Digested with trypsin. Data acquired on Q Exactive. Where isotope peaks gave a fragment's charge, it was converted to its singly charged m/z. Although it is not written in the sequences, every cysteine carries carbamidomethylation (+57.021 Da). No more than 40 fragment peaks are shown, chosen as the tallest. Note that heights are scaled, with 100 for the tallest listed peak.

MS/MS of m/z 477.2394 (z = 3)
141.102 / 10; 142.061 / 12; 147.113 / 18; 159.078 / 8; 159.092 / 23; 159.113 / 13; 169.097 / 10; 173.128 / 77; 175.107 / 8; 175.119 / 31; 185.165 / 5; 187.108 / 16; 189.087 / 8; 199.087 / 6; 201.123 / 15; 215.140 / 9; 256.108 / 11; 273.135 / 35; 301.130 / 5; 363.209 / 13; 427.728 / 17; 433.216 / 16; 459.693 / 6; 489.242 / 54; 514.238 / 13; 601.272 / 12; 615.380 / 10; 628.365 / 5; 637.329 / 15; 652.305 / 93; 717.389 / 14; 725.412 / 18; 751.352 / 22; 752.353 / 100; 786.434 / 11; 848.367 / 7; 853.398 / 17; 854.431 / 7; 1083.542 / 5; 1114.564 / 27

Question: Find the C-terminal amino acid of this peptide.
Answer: The residue is arginine (R).

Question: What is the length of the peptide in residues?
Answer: Residues: 12.

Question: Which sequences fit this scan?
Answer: VSEPYHNSIVER [99%]

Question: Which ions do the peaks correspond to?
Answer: 175.119: y1; 717.389: y6; 427.728: y7++; 1114.564: y9; 187.108: b2; 169.097: b2-H2O; 159.113: a2

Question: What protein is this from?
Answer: Phosphatidylinositol 3,4,5-trisphosphate 3-phosphatase and dual-specificity protein phosphatase daf-18 (daf-18, G5EE01), residues 33 to 44.

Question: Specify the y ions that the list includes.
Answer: y1, y6, y7 and y9.

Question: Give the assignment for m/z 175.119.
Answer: The identity of the m/z 175.119 peak is y1: the last residue (R), charge 1+.